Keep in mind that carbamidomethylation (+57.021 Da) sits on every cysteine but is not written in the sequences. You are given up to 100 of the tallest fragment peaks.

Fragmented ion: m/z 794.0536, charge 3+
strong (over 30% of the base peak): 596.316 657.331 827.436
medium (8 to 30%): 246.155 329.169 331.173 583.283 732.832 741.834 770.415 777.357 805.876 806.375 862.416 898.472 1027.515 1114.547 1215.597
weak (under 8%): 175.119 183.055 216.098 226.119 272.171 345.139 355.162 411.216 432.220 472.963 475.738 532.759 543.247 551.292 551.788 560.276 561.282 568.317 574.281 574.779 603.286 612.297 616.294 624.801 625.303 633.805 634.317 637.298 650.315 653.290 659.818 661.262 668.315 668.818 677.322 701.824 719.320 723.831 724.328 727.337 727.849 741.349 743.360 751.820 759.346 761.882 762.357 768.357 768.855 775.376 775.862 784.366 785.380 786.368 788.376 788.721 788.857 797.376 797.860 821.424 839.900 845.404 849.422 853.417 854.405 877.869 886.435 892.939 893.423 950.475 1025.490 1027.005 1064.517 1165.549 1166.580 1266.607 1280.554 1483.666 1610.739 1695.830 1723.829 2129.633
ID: SSRPPAPQENTTSEAGLPQGEAR
Confidence: 0.99
Runners-up: none
Molecular formula: C97H158N32O38
Theoretical neutral mass: 2379.1415 Da
Mass error: -1.1 ppm
Bonds covered: 16 of 22
Order not fixed by the main ion series: S1-R3, P4-A6, P7-Q8, G20-E21
Ions assigned:
- 175.119: y1
- 216.098: internal NT
- 226.119: internal PQ
- 246.155: y2
- 329.169: y6^2
- 331.173: b3
- 345.139: internal ENT
- 355.162: internal PQE
- 411.216: b8^2
- 432.220: y4
- 475.738: b9^2
- 532.759: b10^2
- 543.247: y5-NH3
- 560.276: y5
- 568.317: a6
- 574.281: b11-H2O^2
- 574.779: b11-H2O^2 13C
- 583.283: b11^2
- 596.316: b6
- 624.801: b12-H2O^2
- 625.303: b12-H2O^2 13C
- 633.805: b12^2
- 650.315: y13-NH3^2
- 657.331: y6
- 668.315: b13-H2O^2
- 668.818: b13-H2O^2 13C
- 677.322: b13^2
- 732.832: b14-H2O^2
- 768.357: b15-H2O^2
- 768.855: b15-NH3^2
- 770.415: y7
- 777.357: b15^2
- 788.376: parent-NH3^3
- 805.876: b16^2
- 806.375: b16^2 13C
- 821.424: b8
- 827.436: y8
- 853.417: b17-H2O^2
- 862.416: b17^2
- 898.472: y9
- 950.475: b9
- 1025.490: y20^2
- 1027.515: y10
- 1064.517: b10
- 1114.547: y11
- 1165.549: b11
- 1215.597: y12
- 1266.607: b12
- 1610.739: b16
- 1695.830: a17
- 1723.829: b17

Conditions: The specimen is from Homo sapiens. Protein amino groups acetylated, ubiquitin removed by USP2 catalytic core, freed lysine amines chemically tagged; ubiquitinated peptides isolated by COFRADIC fractionation; LC-MS/MS on Q Exactive. The sample: run type: fraction series; strain: Jurkat; material: cell lysate; extract: ubiquitinated peptides (COFRADIC enrichment); method: Q Exactive. Fragmentation method: HCD.